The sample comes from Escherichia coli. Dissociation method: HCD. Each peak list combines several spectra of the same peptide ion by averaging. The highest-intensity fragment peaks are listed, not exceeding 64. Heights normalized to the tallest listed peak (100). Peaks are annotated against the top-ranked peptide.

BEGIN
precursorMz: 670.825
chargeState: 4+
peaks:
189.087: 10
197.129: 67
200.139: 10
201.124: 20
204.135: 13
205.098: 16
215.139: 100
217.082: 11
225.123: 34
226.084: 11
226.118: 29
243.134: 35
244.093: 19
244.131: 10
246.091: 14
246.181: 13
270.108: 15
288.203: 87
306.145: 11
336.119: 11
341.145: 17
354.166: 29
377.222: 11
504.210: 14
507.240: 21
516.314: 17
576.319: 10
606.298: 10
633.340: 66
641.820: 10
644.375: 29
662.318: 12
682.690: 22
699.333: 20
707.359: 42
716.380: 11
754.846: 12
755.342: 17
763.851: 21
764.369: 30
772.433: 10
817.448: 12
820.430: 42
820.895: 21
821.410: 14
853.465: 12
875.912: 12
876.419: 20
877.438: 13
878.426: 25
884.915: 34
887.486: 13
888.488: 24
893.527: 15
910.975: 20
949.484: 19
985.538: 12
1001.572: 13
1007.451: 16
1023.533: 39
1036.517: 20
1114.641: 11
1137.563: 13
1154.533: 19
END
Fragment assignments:
270.108	b3-H2O
288.203	y2
516.314	y4
644.375	y5
682.690	y17^3
716.380	y18^3
853.465	y14^2
910.975	y15^2
985.538	y8
1023.533	y17^2
Peptide candidates: {"ASEN[Deamidated]MTPQDYIGHHLNNLQLDLR": "85%", "none of these": "15%"}
PTMs: deamidation on N4
Bonds covered: 8 of 22
Species: Escherichia coli
Residues the ladder does not order: A1-M5, P7-Q8, Y10-L15, N16-L18, L20-D21, L22-R23